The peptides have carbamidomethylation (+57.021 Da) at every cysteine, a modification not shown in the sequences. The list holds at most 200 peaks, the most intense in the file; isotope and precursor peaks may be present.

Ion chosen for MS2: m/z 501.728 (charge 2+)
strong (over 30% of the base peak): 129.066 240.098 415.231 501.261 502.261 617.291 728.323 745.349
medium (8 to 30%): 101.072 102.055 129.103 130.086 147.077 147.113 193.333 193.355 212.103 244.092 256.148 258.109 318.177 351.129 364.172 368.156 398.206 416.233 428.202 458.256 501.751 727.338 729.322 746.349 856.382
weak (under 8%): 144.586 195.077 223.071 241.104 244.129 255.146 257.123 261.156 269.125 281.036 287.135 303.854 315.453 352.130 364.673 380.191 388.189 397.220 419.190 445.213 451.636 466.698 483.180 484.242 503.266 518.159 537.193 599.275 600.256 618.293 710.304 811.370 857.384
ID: EQQDSPGNK (secure)
PTMs: none | Formula: C39H63N13O18 | Calculated monoisotopic mass: 1001.4414 Da | Taxon: Homo sapiens | Residues whose order the peaks leave open: E1-Q2, D4-S5
Matched peaks:
101.07 → imm. Q
102.06 → a1
129.10 → y1-H2O
130.09 → y1-NH3
147.11 → y1
240.10 → b2-H2O
241.10 → b2-H2O iso1
244.09 → internal-QD
244.13 → y2-NH3
257.12 → internal-QQ
258.11 → b2
261.16 → y2
269.13 → internal-PGN
318.18 → y3
364.17 → y7-H2O(2+)
364.67 → y7-H2O(2+) iso1
368.16 → b3-H2O
397.22 → y4-H2O
398.21 → y4-NH3
415.23 → y4
416.23 → y4 iso1
428.20 → y8-H2O(2+)
483.18 → b4-H2O
599.28 → y6-H2O
617.29 → y6
618.29 → y6 iso1
727.34 → y7-H2O
728.32 → y7-NH3
729.32 → y7-NH3 iso1
745.35 → y7
746.35 → y7 iso1
856.38 → y8-NH3
857.38 → y8-NH3 iso1

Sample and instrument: The sample under study is from Homo sapiens. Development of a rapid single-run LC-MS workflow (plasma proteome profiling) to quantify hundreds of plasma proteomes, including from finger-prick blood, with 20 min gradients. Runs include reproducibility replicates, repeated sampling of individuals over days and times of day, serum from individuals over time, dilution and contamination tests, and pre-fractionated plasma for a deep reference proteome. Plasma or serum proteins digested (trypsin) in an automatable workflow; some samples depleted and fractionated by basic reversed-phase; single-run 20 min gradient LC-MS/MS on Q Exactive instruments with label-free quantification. Cleavage enzyme: trypsin. Method used for fragmentation: HCD.